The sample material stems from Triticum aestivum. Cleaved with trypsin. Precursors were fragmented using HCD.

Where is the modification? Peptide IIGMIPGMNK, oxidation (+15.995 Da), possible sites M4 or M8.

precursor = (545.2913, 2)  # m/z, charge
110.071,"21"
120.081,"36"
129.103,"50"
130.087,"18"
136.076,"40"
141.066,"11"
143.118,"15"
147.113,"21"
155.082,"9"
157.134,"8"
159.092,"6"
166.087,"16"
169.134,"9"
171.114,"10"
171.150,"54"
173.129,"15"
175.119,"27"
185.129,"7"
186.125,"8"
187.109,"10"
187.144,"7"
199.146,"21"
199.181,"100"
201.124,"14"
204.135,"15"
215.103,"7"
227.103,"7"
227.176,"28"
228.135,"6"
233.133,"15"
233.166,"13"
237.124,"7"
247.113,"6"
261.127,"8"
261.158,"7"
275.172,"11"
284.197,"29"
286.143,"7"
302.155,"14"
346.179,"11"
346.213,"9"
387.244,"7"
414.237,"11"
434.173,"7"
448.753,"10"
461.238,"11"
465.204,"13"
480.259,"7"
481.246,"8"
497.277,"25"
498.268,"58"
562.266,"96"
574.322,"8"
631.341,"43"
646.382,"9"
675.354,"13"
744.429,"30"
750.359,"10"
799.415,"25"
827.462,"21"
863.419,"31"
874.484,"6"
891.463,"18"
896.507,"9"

Fits M8, not M4: y5 at 562.266 and y6 at 675.354. The modification lies on M8, hence IIGMIPGM(ox)NK.

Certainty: 99%
Ions assigned:
129.10 → y1-H2O
130.09 → y1-NH3
147.11 → y1
199.18 → a2
227.18 → b2
261.16 → y2
284.20 → b3
302.16 → IGM internal
498.27 → y5-CH4SO
562.27 → y5
675.35 → y6
799.42 → y8-CH4SO
863.42 → y8